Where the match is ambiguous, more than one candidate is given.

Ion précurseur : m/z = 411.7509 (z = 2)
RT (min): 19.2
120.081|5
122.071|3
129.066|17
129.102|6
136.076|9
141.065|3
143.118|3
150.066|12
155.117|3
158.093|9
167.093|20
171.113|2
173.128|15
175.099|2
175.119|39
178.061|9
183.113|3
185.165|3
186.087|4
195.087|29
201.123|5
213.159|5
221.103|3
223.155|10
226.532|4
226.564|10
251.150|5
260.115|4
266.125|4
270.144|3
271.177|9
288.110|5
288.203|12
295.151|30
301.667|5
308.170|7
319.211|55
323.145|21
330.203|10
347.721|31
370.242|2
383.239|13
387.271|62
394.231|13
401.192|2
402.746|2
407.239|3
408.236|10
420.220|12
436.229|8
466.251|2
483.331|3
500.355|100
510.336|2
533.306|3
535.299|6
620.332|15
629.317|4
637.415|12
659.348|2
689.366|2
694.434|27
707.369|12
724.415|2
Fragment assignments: 175.12 = y_1, 288.20 = y_2, 387.27 = y_3, 500.36 = y_4, 637.42 = y_5, 319.21 = y_5++, 694.43 = y_6, 347.72 = y_6++, 383.24 = y_7++, 129.07 = b_2, 186.09 = b_3, 323.15 = b_4, 436.23 = b_5, 535.30 = b_6, 271.18 = y_2-NH3, 370.24 = y_3-NH3, 483.33 = y_4-NH3, 158.09 = a_3, 295.15 = a_4, 408.24 = a_5, 402.75 = parent-H2O++, 167.09 = int GH-CO, 185.17 = int IV-CO, 195.09 = int GH, 213.16 = int IV, 223.16 = int HI-CO, 251.15 = int HI, 266.13 = int AGH, 308.17 = int GHI, 407.24 = int GHIV
Best hit: GAGHIVLR (0.99)
PTMs: none
Error: +0.1 ppm
Share of listed intensity explained: 74%
Bonds covered: 7 of 7
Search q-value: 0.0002
Source protein: Ornithine aminomutase (CBS1_07525, A0ABX5QTW5)
Location: 81-88
Protein's organism: Fervidobacterium changbaicum
Neutral mass: 821.487 Da
Residues whose order the peaks leave open: none
Likely co-fragmented peptide: LSSITSGR [z=2] - 201.12 = b_2, 420.22 = y_4, 533.31 = y_5, 620.33 = y_6, 707.37 = y_7

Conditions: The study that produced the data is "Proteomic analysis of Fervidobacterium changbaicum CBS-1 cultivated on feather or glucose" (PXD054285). Source organism: Fervidobacterium changbaicum. Experimental condition: strain: CBS-1; genome: CP026721. Proteolysis: trypsin. MS instrument: Orbitrap Exploris 480.